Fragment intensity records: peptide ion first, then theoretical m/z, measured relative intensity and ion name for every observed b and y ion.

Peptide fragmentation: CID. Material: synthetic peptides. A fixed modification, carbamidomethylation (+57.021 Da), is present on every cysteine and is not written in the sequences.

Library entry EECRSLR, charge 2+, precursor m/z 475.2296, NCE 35
> [175.12,21] y1
> [259.09,4] b2
> [266.17,1] y4^2
> [288.12,12] b4^2
> [288.20,12] y2
> [346.19,100] y5^2
> [375.24,29] y3
> [388.17,10] b6^2
> [410.71,37] y6^2
> [419.12,17] b3
> [531.34,5] y4
> [575.22,6] b4
> [662.26,5] b5
> [691.37,4] y5
> [775.34,19] b6

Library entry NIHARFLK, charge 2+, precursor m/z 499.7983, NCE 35
> [147.11,3] y1
> [228.13,4] b2
> [260.20,4] y2
> [282.19,1] y4^2
> [296.67,2] b5^2
> [317.71,1] y5^2
> [365.19,10] b3
> [370.20,9] b6^2
> [386.23,100] y6^2
> [407.27,6] y3
> [426.75,26] b7^2
> [436.23,31] b4
> [442.78,15] y7^2
> [563.37,9] y4
> [592.33,5] b5
> [634.40,28] y5
> [739.40,9] b6
> [771.46,48] y6
> [852.48,28] b7
> [884.55,1] y7

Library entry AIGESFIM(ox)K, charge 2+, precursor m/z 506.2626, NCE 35
> [147.11,1] y1
> [185.13,17] b2
> [242.15,2] b3
> [294.15,3] y2
> [321.17,1] y5^2
> [371.19,6] b4
> [385.69,1] y6^2
> [407.23,2] y3
> [414.20,5] y7^2
> [458.22,2] b5
> [470.74,5] y8^2
> [554.30,5] y4
> [605.29,1] b6
> [641.33,18] y5
> [718.38,1] b7
> [770.38,5] y6
> [827.40,100] y7
> [865.41,6] b8
> [940.48,1] y8

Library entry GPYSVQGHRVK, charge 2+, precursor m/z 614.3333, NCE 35
> [246.18,8] y2
> [318.14,7] b3
> [362.71,2] y6^2
> [402.28,20] y3
> [405.18,7] b4
> [412.25,3] y7^2
> [413.70,1] b8^2
> [455.76,20] y8^2
> [491.75,48] b9^2
> [504.25,8] b5
> [537.30,18] y9^2
> [539.34,17] y4
> [541.28,79] b10^2
> [585.82,12] y10^2
> [596.36,100] y5
> [632.30,5] b6
> [689.33,2] b7
> [724.42,61] y6
> [823.49,22] y7
> [826.38,20] b8
> [910.52,33] y8
> [982.49,23] b9
> [1073.59,9] y9
> [1081.55,12] b10

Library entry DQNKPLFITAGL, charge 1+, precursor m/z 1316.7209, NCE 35
> [474.29,1] y5
> [486.23,11] b4
> [583.28,5] b5
> [621.36,2] y6
> [696.37,19] b6
> [734.44,1] y7
> [831.50,68] y8
> [843.44,27] b7
> [956.52,98] b8
> [959.59,23] y9
> [1057.57,34] b9
> [1073.64,18] y10
> [1128.60,100] b10
> [1185.63,39] b11
> [1201.69,38] y11

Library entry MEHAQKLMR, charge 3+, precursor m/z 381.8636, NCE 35
> [175.12,6] y1
> [210.13,5] y3^2
> [235.10,2] b4^2
> [261.09,10] b2
> [274.17,4] y4^2
> [299.13,3] b5^2
> [306.16,15] y2
> [338.20,7] y5^2
> [363.17,31] b6^2
> [373.72,23] y6^2
> [398.15,6] b3
> [419.24,26] y3
> [442.25,100] y7^2
> [469.19,5] b4
> [485.24,7] b8^2
> [506.77,48] y8^2
> [547.34,5] y4
> [597.24,5] b5
> [675.40,2] y5
> [725.34,2] b6
> [746.43,3] y6
> [838.42,1] b7
> [883.49,1] y7

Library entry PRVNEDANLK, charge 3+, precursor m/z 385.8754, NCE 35
> [147.11,8] y1
> [177.12,1] b3^2
> [223.14,3] y4^2
> [234.14,24] b4^2
> [254.16,24] b2
> [260.20,9] y2
> [280.66,8] y5^2
> [298.66,46] b5^2
> [345.18,2] y6^2
> [353.23,11] b3
> [356.17,61] b6^2
> [374.24,100] y3
> [391.69,4] b7^2
> [402.20,2] y7^2
> [445.28,60] y4
> [448.71,14] b8^2
> [451.73,10] y8^2
> [467.27,24] b4
> [505.26,7] b9^2
> [529.78,13] y9^2
> [560.30,55] y5
> [596.32,9] b5
> [689.35,11] y6
> [711.34,3] b6
> [782.38,2] b7
> [803.39,2] y7
> [896.42,4] b8
> [902.46,1] y8

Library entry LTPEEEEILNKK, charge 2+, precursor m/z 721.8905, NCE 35
> [215.14,1] b2
> [275.21,1] y2
> [312.19,1] b3
> [389.25,1] y3
> [437.26,1] y7^2
> [441.23,1] b4
> [501.78,1] y8^2
> [502.33,2] y4
> [566.30,1] y9^2
> [570.28,1] b5
> [614.82,100] y10^2
> [665.35,4] y11^2
> [744.46,1] y6
> [828.36,1] b7
> [873.50,2] y7
> [941.45,1] b8
> [1002.55,4] y8
> [1054.53,1] b9
> [1131.59,1] y9
> [1168.57,1] b10
> [1228.64,6] y10
> [1296.67,1] b11
> [1329.69,1] y11

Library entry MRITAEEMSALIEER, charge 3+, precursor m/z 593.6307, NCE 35
> [175.12,2] y1
> [201.12,2] b3^2
> [217.11,1] y3^2
> [251.64,1] b4^2
> [273.65,1] y4^2
> [287.16,1] b5^2
> [288.15,2] b2
> [304.16,18] y2
> [330.19,6] y5^2
> [351.68,1] b6^2
> [365.71,3] y6^2
> [401.23,2] b3
> [409.22,7] y7^2
> [416.21,6] b7^2
> [433.20,63] y3
> [474.74,7] y8^2
> [481.73,9] b8^2
> [502.28,3] b4
> [525.24,16] b9^2
> [539.27,4] y9^2
> [546.29,100] y4
> [560.76,64] b10^2
> [573.32,4] b5
> [603.79,9] y10^2
> [617.30,95] b11^2
> [639.31,1] y11^2
> [659.37,59] y5
> [673.84,70] b12^2
> [689.83,2] y12^2
> [702.36,7] b6
> [730.41,22] y6
> [738.37,34] b13^2
> [746.37,2] y13^2
> [802.89,13] b14^2
> [817.44,18] y7
> [824.42,2] y14^2
> [831.40,11] b7
> [948.48,3] y8
> [962.44,6] b8
> [1049.48,2] b9
> [1077.52,1] y9
> [1120.51,7] b10
> [1206.57,1] y10
> [1233.60,3] b11
> [1346.68,1] b12